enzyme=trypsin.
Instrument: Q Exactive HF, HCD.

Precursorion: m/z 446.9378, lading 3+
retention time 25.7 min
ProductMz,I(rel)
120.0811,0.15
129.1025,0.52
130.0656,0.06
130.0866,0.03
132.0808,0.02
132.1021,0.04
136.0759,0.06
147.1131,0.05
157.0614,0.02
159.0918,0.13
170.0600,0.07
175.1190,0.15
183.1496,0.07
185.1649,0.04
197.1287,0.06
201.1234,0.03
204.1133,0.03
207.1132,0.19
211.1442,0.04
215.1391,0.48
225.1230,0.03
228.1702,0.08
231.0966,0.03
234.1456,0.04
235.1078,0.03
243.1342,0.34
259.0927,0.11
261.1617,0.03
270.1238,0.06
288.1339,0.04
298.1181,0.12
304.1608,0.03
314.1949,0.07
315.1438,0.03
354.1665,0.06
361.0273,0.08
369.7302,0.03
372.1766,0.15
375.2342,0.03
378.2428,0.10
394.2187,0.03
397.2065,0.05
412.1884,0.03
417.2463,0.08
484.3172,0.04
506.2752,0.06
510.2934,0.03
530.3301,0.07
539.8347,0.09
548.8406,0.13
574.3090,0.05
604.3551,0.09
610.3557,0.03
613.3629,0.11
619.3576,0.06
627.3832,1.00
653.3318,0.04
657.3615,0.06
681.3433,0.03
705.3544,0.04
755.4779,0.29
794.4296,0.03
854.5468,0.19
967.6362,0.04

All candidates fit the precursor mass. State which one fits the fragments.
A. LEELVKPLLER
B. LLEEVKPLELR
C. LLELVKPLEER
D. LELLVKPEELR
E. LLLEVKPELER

A
The number of matched b and y ions is 15 for A, 9 for B, 3 for C, 5 for D and 4 for E.

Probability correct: 0.99
Marked peaks: 175.1190 y1 | 183.1496 internal PL-CO | 211.1442 internal PL | 215.1391 a2 | 225.1230 b2-H2O | 228.1702 internal VK | 231.0966 internal EE-CO | 243.1342 b2 | 259.0927 internal EE | 304.1608 y2 | 314.1949 y5++ | 354.1665 b3-H2O | 369.7302 y6-NH3++ | 372.1766 b3 | 378.2428 y6++ | 417.2463 y3 | 484.3172 y8++ | 530.3301 y4 | 539.8347 y9-H2O++ | 548.8406 y9++ | 604.3551 y10-H2O++ | 610.3557 y5-NH3 | 613.3629 y10++ | 627.3832 y5 | 755.4779 y6 | 854.5468 y7 | 967.6362 y8